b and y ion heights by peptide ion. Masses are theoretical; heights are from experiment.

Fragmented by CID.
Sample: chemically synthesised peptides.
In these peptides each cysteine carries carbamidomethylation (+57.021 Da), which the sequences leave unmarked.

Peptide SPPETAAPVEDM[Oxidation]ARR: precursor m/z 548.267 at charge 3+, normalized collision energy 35
175.119:1 y1
185.092:3 b2
275.150:1 y4(2+)
282.145:1 b3
331.220:1 y2
332.663:1 y5(2+)
402.257:1 y3
411.187:1 b4
495.245:1 y8(2+)
512.235:1 b5
530.764:2 y9(2+)
549.293:1 y4
566.282:3 y10(2+)
583.272:1 b6
616.806:6 y11(2+)
654.309:1 b7
664.320:1 y5
681.328:6 y12(2+)
729.854:100 y13(2+)
734.840:1 b14(2+)
751.362:1 b8
778.380:1 y14(2+)
793.362:1 y6
850.430:1 b9
892.431:1 y7
1094.500:1 b11
1241.535:1 b12

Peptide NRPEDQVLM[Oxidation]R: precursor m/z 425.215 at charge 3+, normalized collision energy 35
136.079:1 b2(2+)
175.119:8 y1
218.123:12 y3(2+)
249.127:3 b4(2+)
267.657:12 y4(2+)
271.151:11 b2
306.640:5 b5(2+)
322.154:17 y2
331.686:8 y5(2+)
368.204:4 b3
370.670:45 b6(2+)
389.200:9 y6(2+)
420.204:1 b7(2+)
435.238:100 y3
476.746:15 b8(2+)
497.247:7 b4
502.247:11 y8(2+)
534.307:32 y4
550.264:7 b9(2+)
580.298:5 y9(2+)
612.274:8 b5
662.365:3 y5
740.332:24 b6
777.392:1 y6
839.401:5 b7
1003.488:1 y8

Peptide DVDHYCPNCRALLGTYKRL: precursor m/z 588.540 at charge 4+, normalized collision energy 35
208.653:2 y3(2+)
215.103:7 b2
227.475:1 y5(3+)
234.098:1 b4(2+)
246.482:1 y6(3+)
284.176:3 y7(3+)
288.203:5 y2
315.630:1 b5(2+)
330.130:4 b3
345.550:1 y9(3+)
395.645:2 b6(2+)
397.584:1 y10(3+)
416.298:37 y3
425.761:7 y7(2+)
444.171:1 b7(2+)
463.521:3 b11(3+)
467.188:19 b4
482.303:3 y8(2+)
501.193:2 b8(2+)
501.215:2 b12(3+)
517.821:10 y9(2+)
538.910:3 b13(3+)
557.917:17 b14(3+)
574.636:47 y14(3+)
579.361:33 y4
591.600:4 b15(3+)
595.872:2 y10(2+)
630.252:32 b5
659.259:10 b10(2+)
680.409:17 y5
694.777:44 b11(2+)
732.909:6 y12(2+)
737.430:47 y6
740.686:8 b18(3+)
751.319:100 b12(2+)
781.435:76 y13(2+)
790.282:20 b6
807.861:31 b13(2+)
836.372:35 b14(2+)
850.515:8 y7
861.451:21 y14(2+)
886.896:15 b15(2+)
887.335:15 b7
942.982:22 y15(2+)
963.599:1 y8
968.427:2 b16(2+)
1001.378:1 b8
1011.512:1 y16(2+)
1032.475:1 b17(2+)
1034.636:1 y9
1118.559:1 y18(2+)
1161.409:1 b9
1190.737:1 y10
1317.510:1 b10
1388.547:1 b11
1501.631:1 b12
1614.715:1 b13

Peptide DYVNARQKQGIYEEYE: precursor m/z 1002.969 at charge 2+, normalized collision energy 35
279.098:1 b2
311.124:4 y2
378.166:3 b3
440.166:2 y3
488.254:1 b8(2+)
492.209:2 b4
552.283:4 b9(2+)
563.246:4 b5
569.209:3 y4
580.794:3 b10(2+)
637.336:3 b11(2+)
718.868:7 b12(2+)
719.347:20 b6
721.849:2 y11(2+)
732.272:15 y5
757.368:9 y12(2+)
783.389:11 b13(2+)
814.389:14 y13(2+)
845.356:2 y6
847.406:40 b7
847.910:40 b14(2+)
902.378:6 y7
929.442:33 b15(2+)
945.455:100 y15(2+)
975.501:46 b8
1030.436:6 y8
1103.559:42 b9
1158.531:14 y9
1160.581:10 b10
1273.665:70 b11
1286.590:2 y10
1436.728:20 b12
1442.691:7 y11
1513.728:3 y12
1565.771:5 b13
1627.771:5 y13
1694.813:1 b14
1726.839:1 y14

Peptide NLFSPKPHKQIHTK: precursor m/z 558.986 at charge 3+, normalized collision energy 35
193.113:1 y3(2+)
228.134:6 b2
248.160:1 y2
344.195:1 b6(2+)
375.203:6 b3
385.219:1 y3
461.251:1 b8(2+)
462.235:3 b4
494.788:2 y8(2+)
498.303:1 y4
525.298:3 b9(2+)
589.327:1 b10(2+)
607.362:13 y10(2+)
626.362:2 y5
645.870:1 b11(2+)
650.878:27 y11(2+)
687.382:1 b6
714.399:2 b12(2+)
724.412:100 y12(2+)
754.457:1 y6
764.923:4 b13(2+)
780.954:1 y13(2+)
784.435:1 b7
891.516:1 y7
921.494:1 b8
988.569:1 y8

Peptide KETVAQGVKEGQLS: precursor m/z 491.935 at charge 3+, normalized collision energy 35
180.100:1 b3(2+)
219.134:4 y2
258.145:1 b2
265.153:1 b5(2+)
329.182:5 b6(2+)
331.179:1 y6(2+)
347.193:1 y3
357.693:2 b7(2+)
359.193:1 b3
380.714:2 y7(2+)
404.214:1 y4
407.227:7 b8(2+)
409.224:3 y8(2+)
458.261:3 b4
471.274:7 b9(2+)
473.254:7 y9(2+)
529.298:3 b5
533.257:3 y5
535.796:2 b10(2+)
558.306:1 y11(2+)
564.306:4 b11(2+)
608.830:1 y12(2+)
628.336:73 b12(2+)
657.357:3 b6
661.352:7 y6
673.352:4 y13(2+)
684.878:100 b13(2+)
714.378:2 b7
760.420:1 y7
813.446:4 b8
817.441:4 y8
941.541:1 b9
1070.584:1 b10
1127.605:1 b11

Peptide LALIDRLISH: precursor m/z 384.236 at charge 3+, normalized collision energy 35
122.058:1 y2(2+)
156.077:1 y1
178.600:1 y3(2+)
185.128:10 b2
235.142:1 y4(2+)
243.109:1 y2
298.213:1 b3
313.193:1 y5(2+)
341.716:1 b6(2+)
356.193:1 y3
370.706:3 y6(2+)
398.258:1 b7(2+)
411.297:1 b4
427.248:9 y7(2+)
454.800:1 b8(2+)
469.277:1 y4
483.790:100 y8(2+)
498.316:1 b9(2+)
519.309:23 y9(2+)
526.324:1 b5
625.378:1 y5
682.425:1 b6
740.405:1 y6
795.509:1 b7
853.489:1 y7

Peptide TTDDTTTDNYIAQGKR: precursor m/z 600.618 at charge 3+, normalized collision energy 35
175.119:1 y1
203.103:4 b2
280.169:1 y5(2+)
303.214:1 y2
318.130:1 b3
360.235:1 y3
418.243:1 y7(2+)
433.157:2 b4
475.264:2 y8(2+)
488.294:1 y4
532.778:2 y9(2+)
534.204:2 b5
559.331:2 y5
583.302:10 y10(2+)
633.826:6 y11(2+)
635.252:1 b6
672.415:1 y6
684.349:10 y12(2+)
736.300:1 b7
741.863:14 y13(2+)
799.376:100 y14(2+)
813.368:1 b15(2+)
835.478:1 y7
849.900:6 y15(2+)
851.326:1 b8
949.521:1 y8
965.369:1 b9
1064.548:1 y9
1128.433:1 b10
1165.596:1 y10
1241.517:1 b11
1266.644:1 y11
1482.718:1 y13

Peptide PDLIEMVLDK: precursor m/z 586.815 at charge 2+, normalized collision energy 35
213.087:36 b2
262.140:10 y2
303.170:1 y5(2+)
326.171:43 b3
375.224:14 y3
424.233:1 y7(2+)
439.255:19 b4
474.292:13 y4
480.775:1 y8(2+)
568.298:20 b5
605.333:24 y5
699.338:9 b6
734.375:100 y6
798.407:13 b7
847.459:62 y7
911.491:10 b8
960.543:56 y8
1026.518:10 b9
1075.570:20 y9

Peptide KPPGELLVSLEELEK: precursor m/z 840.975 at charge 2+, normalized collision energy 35
276.155:1 y2
323.208:1 b3
368.224:1 b7(2+)
380.229:1 b4
389.239:2 y3
424.224:1 y7(2+)
461.274:1 b9(2+)
509.272:1 b5
518.282:3 y4
530.300:1 y9(2+)
582.337:1 b11(2+)
622.356:2 b6
647.325:3 y5
651.364:1 y11(2+)
703.401:1 b13(2+)
728.401:5 y13(2+)
735.440:2 b7
760.409:2 y6
767.922:2 b14(2+)
776.927:100 y14(2+)
834.508:1 b8
847.441:3 y7
921.540:2 b9
946.509:6 y8
1034.625:2 b10
1059.593:4 y9
1163.667:4 b11
1172.677:4 y10
1292.710:3 b12
1301.720:1 y11
1358.741:4 y12
1405.794:4 b13
1455.794:18 y13
1534.836:4 b14
1552.847:2 y14

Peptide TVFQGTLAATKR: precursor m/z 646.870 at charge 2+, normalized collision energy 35
201.123:3 b2
303.214:3 y2
330.214:1 y6(2+)
348.192:2 b3
404.262:5 y3
409.248:1 y8(2+)
473.277:7 y9(2+)
475.299:12 y4
476.250:3 b4
533.272:2 b5
546.812:100 y10(2+)
559.814:1 b11(2+)
596.346:3 y11(2+)
634.320:2 b6
659.420:11 y6
747.404:1 b7
760.468:8 y7
817.489:42 y8
818.441:13 b8
889.478:1 b9
945.548:13 y9
990.525:1 b10
1092.616:16 y10
1118.620:1 b11

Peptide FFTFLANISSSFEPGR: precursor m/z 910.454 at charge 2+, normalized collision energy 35
329.193:45 y3
396.192:2 b3
433.704:1 y8(2+)
458.236:12 y4
490.246:2 y9(2+)
543.260:6 b4
582.786:1 y11(2+)
605.304:13 y5
639.328:1 y12(2+)
656.344:9 b5
692.336:20 y6
727.381:9 b6
763.386:14 y14(2+)
779.368:100 y7
841.424:12 b7
866.400:89 y8
954.508:22 b8
979.484:23 y9
1041.540:20 b9
1093.527:23 y10
1128.572:12 b10
1164.564:20 y11
1215.604:4 b11
1277.648:8 y12
1362.673:9 b12
1491.715:44 b13
1525.765:4 y14
1588.768:3 b14
1645.790:4 b15

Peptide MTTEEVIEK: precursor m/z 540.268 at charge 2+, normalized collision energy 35
233.095:20 b2
244.658:1 y4(2+)
276.155:4 y2
309.179:1 y5(2+)
334.143:1 b3
373.700:1 y6(2+)
389.239:8 y3
424.224:11 y7(2+)
463.186:3 b4
474.748:3 y8(2+)
488.308:7 y4
592.228:2 b5
617.350:15 y5
691.297:4 b6
746.393:17 y6
804.381:4 b7
847.441:100 y7
933.423:4 b8
948.488:28 y8